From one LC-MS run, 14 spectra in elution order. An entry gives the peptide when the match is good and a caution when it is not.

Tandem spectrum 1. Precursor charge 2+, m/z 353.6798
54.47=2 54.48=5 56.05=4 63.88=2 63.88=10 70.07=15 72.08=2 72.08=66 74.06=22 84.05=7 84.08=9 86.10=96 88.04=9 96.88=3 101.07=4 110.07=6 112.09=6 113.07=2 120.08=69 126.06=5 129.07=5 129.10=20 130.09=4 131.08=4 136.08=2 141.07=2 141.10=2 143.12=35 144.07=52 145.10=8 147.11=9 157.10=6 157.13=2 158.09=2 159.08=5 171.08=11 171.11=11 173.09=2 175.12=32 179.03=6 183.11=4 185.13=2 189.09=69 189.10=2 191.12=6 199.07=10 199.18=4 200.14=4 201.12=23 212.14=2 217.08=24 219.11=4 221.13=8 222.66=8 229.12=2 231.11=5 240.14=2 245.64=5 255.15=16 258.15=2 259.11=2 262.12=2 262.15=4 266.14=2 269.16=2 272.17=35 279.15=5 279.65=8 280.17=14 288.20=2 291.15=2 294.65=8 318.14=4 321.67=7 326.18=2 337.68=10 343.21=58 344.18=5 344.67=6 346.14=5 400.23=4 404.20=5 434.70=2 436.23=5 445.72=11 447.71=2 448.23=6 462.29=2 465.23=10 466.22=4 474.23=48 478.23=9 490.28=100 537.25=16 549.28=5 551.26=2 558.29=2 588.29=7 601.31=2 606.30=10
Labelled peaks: no ion series assigned
Putative peptide: no confident match

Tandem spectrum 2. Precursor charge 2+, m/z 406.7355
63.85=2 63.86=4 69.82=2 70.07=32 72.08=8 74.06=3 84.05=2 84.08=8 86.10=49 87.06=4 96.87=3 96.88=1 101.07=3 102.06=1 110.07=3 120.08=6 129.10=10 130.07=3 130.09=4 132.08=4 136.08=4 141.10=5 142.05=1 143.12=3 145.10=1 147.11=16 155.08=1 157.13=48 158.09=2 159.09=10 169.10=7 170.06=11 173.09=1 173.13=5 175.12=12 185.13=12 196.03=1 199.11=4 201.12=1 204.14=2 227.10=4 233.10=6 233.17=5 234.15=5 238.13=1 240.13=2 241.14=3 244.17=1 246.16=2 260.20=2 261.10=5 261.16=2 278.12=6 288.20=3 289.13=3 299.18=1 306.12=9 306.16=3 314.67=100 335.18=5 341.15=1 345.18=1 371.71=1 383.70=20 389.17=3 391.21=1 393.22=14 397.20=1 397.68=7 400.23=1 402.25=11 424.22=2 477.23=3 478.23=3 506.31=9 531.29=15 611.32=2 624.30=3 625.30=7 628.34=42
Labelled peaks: 175.12 is y1+ | 288.20 is y2+ | 402.25 is y3+ | 531.29 is y4+ | 628.34 is y5+ | 314.67 is y5++ | 185.13 is b2+ | 158.09 is y1-NH3+ | 611.32 is y5-NH3+ | 306.16 is y5-NH3++ | 157.13 is a2+ | 199.11 is internal PE-CO | 227.10 is internal PE | 341.15 is internal PEN | 70.07 is immonium P | 84.05 is immonium E-H2O | 86.10 is immonium L/I | 87.06 is immonium N | 102.06 is immonium E
Putative peptide: ALPENLR 0.75

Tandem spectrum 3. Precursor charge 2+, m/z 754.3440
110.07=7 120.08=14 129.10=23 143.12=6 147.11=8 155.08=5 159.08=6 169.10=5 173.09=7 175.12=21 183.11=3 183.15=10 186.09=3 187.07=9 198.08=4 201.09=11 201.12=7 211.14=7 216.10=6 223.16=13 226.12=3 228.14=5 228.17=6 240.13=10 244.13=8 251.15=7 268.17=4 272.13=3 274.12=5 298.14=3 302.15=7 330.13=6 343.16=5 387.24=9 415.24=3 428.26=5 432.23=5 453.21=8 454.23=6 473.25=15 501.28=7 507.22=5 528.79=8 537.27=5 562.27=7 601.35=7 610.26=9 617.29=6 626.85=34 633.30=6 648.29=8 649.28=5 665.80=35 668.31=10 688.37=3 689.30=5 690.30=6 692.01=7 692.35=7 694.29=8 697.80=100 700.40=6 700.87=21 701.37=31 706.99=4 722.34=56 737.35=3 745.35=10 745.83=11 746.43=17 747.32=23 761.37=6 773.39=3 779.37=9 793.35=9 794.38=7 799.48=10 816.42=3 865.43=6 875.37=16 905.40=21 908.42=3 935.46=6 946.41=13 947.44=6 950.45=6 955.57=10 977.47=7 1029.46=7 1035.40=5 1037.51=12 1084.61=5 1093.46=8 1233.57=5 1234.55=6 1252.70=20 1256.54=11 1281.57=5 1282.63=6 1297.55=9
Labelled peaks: no ion series assigned
Putative peptide: unassigned

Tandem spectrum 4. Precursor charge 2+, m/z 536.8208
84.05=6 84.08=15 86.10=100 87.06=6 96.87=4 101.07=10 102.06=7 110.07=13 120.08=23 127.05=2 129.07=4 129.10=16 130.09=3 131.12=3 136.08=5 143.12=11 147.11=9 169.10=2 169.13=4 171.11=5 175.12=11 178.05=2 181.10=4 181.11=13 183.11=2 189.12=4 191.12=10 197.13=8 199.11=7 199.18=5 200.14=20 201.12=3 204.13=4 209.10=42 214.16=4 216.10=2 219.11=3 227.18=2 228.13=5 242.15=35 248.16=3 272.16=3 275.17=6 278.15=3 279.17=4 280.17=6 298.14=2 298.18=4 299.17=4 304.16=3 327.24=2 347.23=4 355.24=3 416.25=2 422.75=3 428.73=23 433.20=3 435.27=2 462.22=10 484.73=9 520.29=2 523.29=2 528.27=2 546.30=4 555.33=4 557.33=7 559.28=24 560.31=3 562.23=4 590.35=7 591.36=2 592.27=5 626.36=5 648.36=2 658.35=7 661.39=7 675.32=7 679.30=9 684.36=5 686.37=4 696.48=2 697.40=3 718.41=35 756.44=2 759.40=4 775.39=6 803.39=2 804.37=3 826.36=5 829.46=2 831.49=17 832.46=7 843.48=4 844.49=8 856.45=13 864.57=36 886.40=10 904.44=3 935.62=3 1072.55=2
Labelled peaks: 147.11 is y1+ | 248.16 is y2+ | 347.23 is y3+ | 590.35 is y6+ | 661.39 is y7+ | 718.41 is y8+ | 831.49 is y9+ | 416.25 is y9++ | 129.07 is b2+ | 242.15 is b3+ | 355.24 is b4+ | 129.10 is y1-H2O+ | 130.09 is y1-NH3+ | 101.07 is a2+ | 214.16 is a3+ | 327.24 is a4+ | 216.10 is internal AGS | 299.17 is internal IGAG | 84.08 is immonium K-NH3 | 86.10 is immonium L/I
Putative peptide: GAIIGAGSVVTK 0.95
Molecular formula: C47H85N13O15
Theoretical neutral mass: 1071.6288 Da
Intensity explained: 35%
Order not fixed by the main ion series: G1-A2, G7-V9

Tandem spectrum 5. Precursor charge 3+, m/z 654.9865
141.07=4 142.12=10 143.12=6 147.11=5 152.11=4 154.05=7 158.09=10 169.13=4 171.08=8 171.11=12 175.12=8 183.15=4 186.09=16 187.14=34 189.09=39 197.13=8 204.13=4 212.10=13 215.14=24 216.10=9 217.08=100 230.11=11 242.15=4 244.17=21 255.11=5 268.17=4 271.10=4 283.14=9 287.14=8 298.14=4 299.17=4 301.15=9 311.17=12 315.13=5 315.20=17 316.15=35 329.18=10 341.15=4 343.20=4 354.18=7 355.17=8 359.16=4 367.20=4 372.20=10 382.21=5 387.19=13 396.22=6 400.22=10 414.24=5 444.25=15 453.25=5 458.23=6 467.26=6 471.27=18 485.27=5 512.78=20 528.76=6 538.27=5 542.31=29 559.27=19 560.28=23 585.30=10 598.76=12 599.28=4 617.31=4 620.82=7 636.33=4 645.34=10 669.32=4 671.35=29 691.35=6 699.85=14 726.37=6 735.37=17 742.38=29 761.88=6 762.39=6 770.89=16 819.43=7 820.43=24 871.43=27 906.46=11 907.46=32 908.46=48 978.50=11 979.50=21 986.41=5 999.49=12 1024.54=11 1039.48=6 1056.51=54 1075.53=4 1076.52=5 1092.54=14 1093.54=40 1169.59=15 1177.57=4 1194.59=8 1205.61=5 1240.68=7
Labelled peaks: no ion series assigned
Putative peptide: no confident match

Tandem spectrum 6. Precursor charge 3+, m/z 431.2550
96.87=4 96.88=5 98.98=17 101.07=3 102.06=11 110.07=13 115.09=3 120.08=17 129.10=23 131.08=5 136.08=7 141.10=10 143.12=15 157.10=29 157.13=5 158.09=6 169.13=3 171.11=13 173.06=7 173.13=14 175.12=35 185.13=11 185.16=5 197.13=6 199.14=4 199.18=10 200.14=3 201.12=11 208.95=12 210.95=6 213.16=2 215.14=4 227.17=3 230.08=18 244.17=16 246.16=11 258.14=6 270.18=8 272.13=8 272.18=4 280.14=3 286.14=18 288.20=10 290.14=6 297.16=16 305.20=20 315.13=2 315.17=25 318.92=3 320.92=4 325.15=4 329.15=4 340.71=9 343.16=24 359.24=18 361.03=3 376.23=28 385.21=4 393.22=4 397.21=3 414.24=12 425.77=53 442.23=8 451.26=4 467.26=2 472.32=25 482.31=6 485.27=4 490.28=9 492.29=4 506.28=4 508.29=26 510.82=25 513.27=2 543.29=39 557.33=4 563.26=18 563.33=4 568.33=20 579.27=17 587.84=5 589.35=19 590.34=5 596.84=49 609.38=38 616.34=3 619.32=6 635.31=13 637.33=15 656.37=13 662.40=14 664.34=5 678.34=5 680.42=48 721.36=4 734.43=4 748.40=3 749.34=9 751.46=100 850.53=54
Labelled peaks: no ion series assigned
Putative peptide: no peptide assigned
A peptide near this m/z would explain some peaks: RIGTDLEGYIR (3+, m/z 431.57): 175.12 is y1+ | 288.20 is y2+ | 451.26 is y3+ | 508.29 is y4+ | 543.29 is b5+ | 637.33 is y5+ | 656.37 is b6+

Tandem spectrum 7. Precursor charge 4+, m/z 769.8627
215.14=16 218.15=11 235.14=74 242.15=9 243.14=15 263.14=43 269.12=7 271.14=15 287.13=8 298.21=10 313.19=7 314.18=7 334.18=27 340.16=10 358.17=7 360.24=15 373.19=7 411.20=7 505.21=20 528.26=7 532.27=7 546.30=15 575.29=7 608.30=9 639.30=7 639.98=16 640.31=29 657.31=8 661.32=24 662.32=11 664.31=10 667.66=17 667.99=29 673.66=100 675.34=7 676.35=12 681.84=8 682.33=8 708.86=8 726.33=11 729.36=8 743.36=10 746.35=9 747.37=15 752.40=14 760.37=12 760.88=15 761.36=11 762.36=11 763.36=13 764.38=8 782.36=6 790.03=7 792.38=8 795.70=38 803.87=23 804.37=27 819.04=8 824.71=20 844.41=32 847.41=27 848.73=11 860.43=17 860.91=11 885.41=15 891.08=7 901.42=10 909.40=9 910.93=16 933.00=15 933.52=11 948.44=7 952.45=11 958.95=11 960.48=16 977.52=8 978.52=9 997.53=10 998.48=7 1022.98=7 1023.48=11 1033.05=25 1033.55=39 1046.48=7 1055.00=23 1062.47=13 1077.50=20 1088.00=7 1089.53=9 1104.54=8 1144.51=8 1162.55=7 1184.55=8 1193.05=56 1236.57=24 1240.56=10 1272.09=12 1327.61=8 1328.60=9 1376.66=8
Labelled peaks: no ion series assigned
Putative peptide: not identified

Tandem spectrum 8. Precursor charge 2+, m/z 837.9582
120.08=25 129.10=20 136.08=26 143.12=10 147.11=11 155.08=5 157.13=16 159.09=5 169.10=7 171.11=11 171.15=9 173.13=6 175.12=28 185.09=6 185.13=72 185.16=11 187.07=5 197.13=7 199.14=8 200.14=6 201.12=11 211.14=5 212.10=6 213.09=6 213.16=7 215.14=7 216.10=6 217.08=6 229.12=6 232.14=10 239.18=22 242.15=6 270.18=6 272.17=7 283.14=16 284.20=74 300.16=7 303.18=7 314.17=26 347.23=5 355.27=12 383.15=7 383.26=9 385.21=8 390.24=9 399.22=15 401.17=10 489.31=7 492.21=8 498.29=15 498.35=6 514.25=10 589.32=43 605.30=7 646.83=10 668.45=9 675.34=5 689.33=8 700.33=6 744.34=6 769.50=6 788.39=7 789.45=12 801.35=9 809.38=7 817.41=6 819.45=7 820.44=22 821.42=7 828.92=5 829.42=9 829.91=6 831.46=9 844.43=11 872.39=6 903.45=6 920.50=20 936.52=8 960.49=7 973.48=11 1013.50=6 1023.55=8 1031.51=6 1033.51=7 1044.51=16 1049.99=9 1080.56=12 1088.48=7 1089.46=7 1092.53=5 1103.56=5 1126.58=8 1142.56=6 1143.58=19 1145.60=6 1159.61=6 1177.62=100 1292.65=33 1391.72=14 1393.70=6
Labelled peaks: no ion series assigned
Putative peptide: unknown

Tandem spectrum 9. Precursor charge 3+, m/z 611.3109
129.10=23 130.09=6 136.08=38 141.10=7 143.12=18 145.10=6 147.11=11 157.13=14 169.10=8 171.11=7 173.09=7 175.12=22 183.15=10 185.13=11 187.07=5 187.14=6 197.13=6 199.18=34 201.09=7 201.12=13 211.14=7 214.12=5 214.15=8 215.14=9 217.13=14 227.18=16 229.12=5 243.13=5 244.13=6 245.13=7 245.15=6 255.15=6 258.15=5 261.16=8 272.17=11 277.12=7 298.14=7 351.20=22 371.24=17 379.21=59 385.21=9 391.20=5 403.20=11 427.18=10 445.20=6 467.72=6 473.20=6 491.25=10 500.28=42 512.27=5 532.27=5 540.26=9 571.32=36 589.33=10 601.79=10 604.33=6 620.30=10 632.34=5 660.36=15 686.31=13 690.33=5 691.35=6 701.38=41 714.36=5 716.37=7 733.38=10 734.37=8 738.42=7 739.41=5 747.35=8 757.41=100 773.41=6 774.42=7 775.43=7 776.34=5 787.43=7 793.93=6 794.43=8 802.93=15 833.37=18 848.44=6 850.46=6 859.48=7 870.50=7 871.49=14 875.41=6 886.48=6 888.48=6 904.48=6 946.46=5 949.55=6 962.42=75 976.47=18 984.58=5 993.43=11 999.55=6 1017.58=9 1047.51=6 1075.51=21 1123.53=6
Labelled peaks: no ion series assigned
Putative peptide: no peptide assigned
A peptide near this m/z would explain some peaks: LLETFDKLGIPLSEQK (3+, m/z 611.01): 147.11 is y1+ | 227.18 is b2+ | 491.25 is y4+ | 604.33 is b5+ | 701.38 is y6+ | 871.49 is y8+ | 984.58 is y9+

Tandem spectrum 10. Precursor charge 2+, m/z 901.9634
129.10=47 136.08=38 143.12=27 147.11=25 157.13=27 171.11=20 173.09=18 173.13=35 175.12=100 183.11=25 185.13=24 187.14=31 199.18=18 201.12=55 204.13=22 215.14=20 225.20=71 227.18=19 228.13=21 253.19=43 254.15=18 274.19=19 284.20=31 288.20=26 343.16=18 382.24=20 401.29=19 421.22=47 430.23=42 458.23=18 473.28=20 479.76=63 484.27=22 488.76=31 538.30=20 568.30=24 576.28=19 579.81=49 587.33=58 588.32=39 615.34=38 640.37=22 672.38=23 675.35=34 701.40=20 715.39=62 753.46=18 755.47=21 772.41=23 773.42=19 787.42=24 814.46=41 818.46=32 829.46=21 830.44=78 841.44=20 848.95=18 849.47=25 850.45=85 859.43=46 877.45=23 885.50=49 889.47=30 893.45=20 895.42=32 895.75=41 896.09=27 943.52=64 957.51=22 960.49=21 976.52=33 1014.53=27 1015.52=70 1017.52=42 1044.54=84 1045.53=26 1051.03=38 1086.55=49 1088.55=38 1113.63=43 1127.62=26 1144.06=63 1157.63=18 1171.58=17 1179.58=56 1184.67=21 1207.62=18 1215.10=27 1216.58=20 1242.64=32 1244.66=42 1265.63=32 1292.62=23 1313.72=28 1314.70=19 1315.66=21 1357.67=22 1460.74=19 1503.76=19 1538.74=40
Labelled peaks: no ion series assigned
Putative peptide: no reliable match

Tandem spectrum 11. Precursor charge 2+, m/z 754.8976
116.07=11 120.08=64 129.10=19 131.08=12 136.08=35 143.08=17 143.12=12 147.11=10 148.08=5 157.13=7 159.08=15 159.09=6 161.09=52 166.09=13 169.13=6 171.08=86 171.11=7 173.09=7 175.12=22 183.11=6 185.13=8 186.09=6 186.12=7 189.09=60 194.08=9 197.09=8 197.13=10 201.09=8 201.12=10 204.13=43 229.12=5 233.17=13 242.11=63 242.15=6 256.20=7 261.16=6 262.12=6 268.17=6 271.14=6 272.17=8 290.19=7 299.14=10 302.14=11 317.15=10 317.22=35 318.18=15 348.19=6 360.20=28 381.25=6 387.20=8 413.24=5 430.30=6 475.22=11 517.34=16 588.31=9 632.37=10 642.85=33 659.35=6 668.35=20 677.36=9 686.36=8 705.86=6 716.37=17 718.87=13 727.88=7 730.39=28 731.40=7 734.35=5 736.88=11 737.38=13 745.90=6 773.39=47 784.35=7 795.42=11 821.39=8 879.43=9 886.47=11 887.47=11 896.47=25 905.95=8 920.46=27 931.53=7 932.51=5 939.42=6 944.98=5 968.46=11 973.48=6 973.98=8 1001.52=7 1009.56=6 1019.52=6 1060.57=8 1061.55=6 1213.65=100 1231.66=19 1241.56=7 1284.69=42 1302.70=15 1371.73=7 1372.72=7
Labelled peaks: no ion series assigned
Putative peptide: unassigned
A peptide near this m/z would explain some peaks: YSFEQQGVTAEVFGGALDGQR (3+, m/z 753.69): 175.12 is y1+ | 360.20 is y3+ | 475.22 is y4+ | 659.35 is y6+ | 716.37 is y7+ | 773.39 is y8+ | 920.46 is y9+ | 939.42 is b8+ | 1019.52 is y10+

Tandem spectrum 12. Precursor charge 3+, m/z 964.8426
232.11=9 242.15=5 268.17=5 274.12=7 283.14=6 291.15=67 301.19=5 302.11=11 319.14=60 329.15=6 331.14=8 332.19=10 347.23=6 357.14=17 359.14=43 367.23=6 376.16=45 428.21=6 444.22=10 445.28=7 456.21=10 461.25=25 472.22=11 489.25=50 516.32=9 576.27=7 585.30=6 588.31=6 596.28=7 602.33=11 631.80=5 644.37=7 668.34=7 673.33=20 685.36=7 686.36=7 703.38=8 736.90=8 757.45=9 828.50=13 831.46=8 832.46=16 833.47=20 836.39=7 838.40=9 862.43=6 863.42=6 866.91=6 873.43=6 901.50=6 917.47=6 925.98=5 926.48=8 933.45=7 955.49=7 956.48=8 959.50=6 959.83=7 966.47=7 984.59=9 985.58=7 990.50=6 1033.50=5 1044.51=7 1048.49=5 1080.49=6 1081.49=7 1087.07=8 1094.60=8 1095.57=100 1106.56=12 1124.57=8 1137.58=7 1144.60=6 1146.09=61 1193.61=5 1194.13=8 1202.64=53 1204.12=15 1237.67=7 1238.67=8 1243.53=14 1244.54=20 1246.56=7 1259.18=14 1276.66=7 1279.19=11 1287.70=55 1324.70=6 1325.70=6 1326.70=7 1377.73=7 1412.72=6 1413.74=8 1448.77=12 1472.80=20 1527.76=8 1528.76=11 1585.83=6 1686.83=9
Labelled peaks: no ion series assigned
Putative peptide: unknown

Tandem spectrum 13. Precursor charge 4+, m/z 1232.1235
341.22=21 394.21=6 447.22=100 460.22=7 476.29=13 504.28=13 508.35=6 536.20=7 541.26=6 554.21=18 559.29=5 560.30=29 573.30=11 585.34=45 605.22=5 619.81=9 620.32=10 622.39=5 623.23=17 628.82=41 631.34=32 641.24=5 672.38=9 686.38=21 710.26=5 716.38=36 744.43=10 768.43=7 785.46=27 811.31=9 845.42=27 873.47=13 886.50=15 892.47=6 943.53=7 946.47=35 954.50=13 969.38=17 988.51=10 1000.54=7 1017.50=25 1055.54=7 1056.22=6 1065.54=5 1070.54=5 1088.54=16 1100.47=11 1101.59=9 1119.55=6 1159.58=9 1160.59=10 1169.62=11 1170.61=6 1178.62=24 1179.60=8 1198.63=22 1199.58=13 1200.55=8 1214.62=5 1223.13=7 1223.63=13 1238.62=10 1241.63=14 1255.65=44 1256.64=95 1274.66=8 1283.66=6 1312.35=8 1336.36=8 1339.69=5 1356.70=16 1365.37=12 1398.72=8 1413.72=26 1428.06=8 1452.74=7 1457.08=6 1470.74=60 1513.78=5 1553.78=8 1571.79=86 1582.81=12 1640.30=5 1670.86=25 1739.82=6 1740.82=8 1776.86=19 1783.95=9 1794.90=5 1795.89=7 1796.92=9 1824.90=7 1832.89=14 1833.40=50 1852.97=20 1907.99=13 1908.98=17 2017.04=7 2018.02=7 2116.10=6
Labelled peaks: no ion series assigned
Putative peptide: no confident match

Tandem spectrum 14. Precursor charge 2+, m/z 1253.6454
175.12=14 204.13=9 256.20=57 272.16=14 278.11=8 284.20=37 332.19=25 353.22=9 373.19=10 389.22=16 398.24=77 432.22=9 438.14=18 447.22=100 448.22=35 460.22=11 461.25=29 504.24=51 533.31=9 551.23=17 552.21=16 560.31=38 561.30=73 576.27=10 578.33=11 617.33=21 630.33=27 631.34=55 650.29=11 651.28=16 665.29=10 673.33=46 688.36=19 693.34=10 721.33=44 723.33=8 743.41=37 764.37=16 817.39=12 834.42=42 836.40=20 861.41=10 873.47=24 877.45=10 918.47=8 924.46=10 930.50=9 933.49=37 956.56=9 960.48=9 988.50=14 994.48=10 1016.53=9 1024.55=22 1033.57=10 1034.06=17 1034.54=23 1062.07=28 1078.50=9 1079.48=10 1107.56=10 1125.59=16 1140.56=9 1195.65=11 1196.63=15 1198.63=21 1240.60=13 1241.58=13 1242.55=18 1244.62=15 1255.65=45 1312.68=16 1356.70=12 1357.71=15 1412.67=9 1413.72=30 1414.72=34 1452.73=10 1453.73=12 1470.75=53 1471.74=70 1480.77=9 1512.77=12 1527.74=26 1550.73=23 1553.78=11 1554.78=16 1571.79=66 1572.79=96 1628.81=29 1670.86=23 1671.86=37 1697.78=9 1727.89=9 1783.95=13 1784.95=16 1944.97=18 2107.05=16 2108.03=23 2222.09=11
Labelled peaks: no ion series assigned
Putative peptide: no peptide assigned

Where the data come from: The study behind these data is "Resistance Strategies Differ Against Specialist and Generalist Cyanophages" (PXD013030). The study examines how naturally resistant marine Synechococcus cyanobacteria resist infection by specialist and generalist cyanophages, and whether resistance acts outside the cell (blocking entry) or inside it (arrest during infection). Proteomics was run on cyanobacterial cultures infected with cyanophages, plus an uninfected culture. Recorded for this sample: organism: Synechococcus; treatment: cyanophage infection. Enzyme: trypsin. Instrument = Q Exactive; fragmentation = HCD.